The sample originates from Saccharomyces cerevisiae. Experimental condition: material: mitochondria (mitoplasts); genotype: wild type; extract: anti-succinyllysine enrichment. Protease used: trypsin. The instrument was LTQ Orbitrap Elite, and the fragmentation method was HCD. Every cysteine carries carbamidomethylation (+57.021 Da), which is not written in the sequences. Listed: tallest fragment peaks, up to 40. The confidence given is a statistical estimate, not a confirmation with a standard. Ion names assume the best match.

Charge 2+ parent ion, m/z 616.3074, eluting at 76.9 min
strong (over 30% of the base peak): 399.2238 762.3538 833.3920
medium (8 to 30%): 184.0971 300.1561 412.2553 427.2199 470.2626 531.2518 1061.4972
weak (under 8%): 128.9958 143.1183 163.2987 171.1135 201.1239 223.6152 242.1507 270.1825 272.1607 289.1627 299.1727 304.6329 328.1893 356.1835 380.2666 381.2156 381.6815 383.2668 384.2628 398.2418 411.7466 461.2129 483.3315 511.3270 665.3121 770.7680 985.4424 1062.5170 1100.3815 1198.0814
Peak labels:
  289.16 y2
  461.21 y4
  762.35 y7
  381.68 y7++
  833.39 y8
  1061.50 y9
  531.25 y9++
  171.11 b2
  399.22 b3
  470.26 b4
  381.22 b3-H2O
  143.12 a2
  272.16 K[+100.0160]A-CO internal
  300.16 K[+100.0160]A internal
  328.19 VK[+100.0160] internal
Assignment: AVK[+100.0160]APGFGDNR
Probability: 90%
Other possibilities: none
Chemical formula: C53H82N16O18 | Calculated monoisotopic mass: 1230.5993 Da | Error: +0.8 ppm | Explained intensity: 70% | Backbone bonds with an ion: 5 of 10 | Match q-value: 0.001 | From protein: Heat shock protein 60, mitochondrial (HSP60, P19882) | Location: 296-306 | Organism: Saccharomyces cerevisiae | Stretches of unproven order: A1-V2, P5-F7, G8-D9, N10-R11